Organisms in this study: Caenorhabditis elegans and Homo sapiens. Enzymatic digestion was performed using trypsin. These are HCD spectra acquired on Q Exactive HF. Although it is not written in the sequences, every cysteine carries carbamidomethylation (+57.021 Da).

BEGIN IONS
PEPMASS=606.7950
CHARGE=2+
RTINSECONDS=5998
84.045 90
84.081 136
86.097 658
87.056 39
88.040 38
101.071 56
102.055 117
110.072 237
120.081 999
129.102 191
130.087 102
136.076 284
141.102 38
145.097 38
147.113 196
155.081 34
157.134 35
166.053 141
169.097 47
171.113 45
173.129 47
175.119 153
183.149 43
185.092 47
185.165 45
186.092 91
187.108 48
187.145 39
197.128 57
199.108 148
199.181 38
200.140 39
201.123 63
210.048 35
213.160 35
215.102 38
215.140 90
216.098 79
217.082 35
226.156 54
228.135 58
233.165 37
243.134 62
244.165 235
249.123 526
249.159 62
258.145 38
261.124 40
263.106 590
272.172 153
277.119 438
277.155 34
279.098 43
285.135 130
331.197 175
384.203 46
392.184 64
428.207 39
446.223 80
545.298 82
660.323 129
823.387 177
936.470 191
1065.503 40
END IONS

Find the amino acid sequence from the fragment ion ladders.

For the precursor at m/z 606.7950 in charge state 2+, the neutral mass is 1211.575 Da.

y series from the C-terminal end, starting value H2O + H+ (19.018):
y1 147.113: +128.095 = K
y2 244.165: +97.052 = P
y3 331.197: +87.032 = S
y4 446.223: +115.026 = D
y5 545.298: +99.075 = V
y6 660.323: +115.025 = D
y7 823.387: +163.064 = Y
y8 936.470: +113.083 = L/I
y9 1065.503: +129.033 = E
Between the last y ion and the whole peptide (MH+): 147.08 = F

The spectrum is assigned to FELYDVDSPK, calculated mass 1211.571 Da. Note that the steps do not separate L from I.

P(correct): 99%
Ion assignments:
- y_1 +K, 147.113
- y_2 +P, 244.165
- y_3 +S, 331.197
- y_4 +D, 446.223
- y_5 +V, 545.298
- y_6 +D, 660.323
- y_7 +Y, 823.387
- y_8 +L, 936.470
- y_9 +E, 1065.503
- b_2 +FE, 277.119
- y_1-H2O, 129.102
- y_1-NH3, 130.087
- y_2-H2O, 226.156
- y_4-H2O, 428.207
- a_2, 249.123
- int. SP, 185.092
- int. DV-CO, 187.108
- int. DV, 215.102
- int. EL-CO, 215.140
- int. EL, 243.134
- int. LY-CO, 249.159
- int. LY, 277.155
- int. YD, 279.098
- int. LYD, 392.184
- immonium E-H2O, 84.045
- immonium K-NH3, 84.081
- immonium L/I, 86.097
- immonium D, 88.040
- immonium E, 102.055
- immonium F, 120.081
- immonium Y, 136.076